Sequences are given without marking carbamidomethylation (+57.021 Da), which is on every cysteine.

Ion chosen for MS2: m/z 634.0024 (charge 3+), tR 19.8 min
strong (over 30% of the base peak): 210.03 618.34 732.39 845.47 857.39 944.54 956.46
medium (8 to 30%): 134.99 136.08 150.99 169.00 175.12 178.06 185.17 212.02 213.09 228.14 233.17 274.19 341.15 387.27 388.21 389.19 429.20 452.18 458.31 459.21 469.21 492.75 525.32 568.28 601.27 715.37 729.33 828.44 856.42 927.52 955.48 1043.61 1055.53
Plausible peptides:
1) KMQ(deam)PDQQVVINCAIVR: 80%
2) other: 20%
Neutral mass: 1898.985 Da
Labelled peaks: 845.47 (y7), 732.39 (y6), 944.54 (y8), 857.39 (b7), 618.34 (y5), 956.46 (b8), 389.19 (b3), 175.12 (y1), 341.15 (internal-PDQ), 469.21 (internal-PDQQ), 458.31 (y4), 729.33 (b6), 1055.53 (b9), 601.27 (b5), 1043.61 (y9), 715.37 (y6-17), 459.21 (internal-INCA), 228.14 (internal-QV), 429.20 (b7^2+), 274.19 (y2), 213.09 (internal-PD), 387.27 (y3), 927.52 (y8-17), 828.44 (y7-17), 568.28 (internal-PDQQV)

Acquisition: The sample comes from Homo sapiens. Sample conditions: strain: HEK293; material: immunoprecipitated Myc-VASP gel band; genotype: overexpression of Myc-tagged human VASP; treatment: MG-132; dose: 10 µM; time: 1 h; extract: Myc immunoprecipitation. The digest was prepared with trypsin. Instrument: Q Exactive HF, HCD.